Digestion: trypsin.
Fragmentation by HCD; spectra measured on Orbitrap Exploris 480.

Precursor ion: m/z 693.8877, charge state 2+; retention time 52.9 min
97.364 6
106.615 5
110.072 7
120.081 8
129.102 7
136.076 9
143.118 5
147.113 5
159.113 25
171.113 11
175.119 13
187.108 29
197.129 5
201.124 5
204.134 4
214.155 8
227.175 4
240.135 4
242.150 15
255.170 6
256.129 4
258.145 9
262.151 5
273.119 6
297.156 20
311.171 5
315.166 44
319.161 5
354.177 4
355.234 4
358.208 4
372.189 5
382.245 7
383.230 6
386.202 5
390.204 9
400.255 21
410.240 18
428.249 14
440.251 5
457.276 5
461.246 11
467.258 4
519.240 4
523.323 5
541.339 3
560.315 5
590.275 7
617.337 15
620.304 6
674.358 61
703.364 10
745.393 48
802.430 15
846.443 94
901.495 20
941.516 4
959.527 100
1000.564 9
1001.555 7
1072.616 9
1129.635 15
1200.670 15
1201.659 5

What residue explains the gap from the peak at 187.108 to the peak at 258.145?
The gap amounts to 71.037; the matching residue is alanine (A) at residue mass 71.037.

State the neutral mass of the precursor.
1385.761 Da, calculated as (m/z − 1.00728) × 2.

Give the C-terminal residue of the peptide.
Arginine, written R.

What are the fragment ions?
[(175.119, "y1"), (262.151, "y2"), (461.246, "y4"), (560.315, "y5"), (617.337, "y6"), (674.358, "y7"), (745.393, "y8"), (846.443, "y9"), (959.527, "y10"), (1072.616, "y11"), (1129.635, "y12"), (1200.670, "y13"), (187.108, "b2"), (258.145, "b3"), (315.166, "b4"), (428.249, "b5"), (541.339, "b6"), (941.516, "y10-H2O"), (240.135, "b3-H2O"), (297.156, "b4-H2O"), (410.240, "b5-H2O"), (523.323, "b6-H2O"), (159.113, "a2"), (400.255, "a5"), (143.118, "int(VA-CO)"), (171.113, "int(VA)"), (227.175, "int(IL)"), (242.150, "int(AGI)"), (355.234, "int(AGIL)"), (386.202, "int(VAQS)")]

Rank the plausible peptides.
{"SVAGILTAGGVAQSR": 0.99}

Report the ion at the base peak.
The peak at m/z 959.527 is the ion y10, which here means the last 10 residues (LTAGGVAQSR), charge 1+.

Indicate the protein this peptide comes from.
OmpA/MotB domain protein (Pden_2875, A1B615), residues 166 to 180.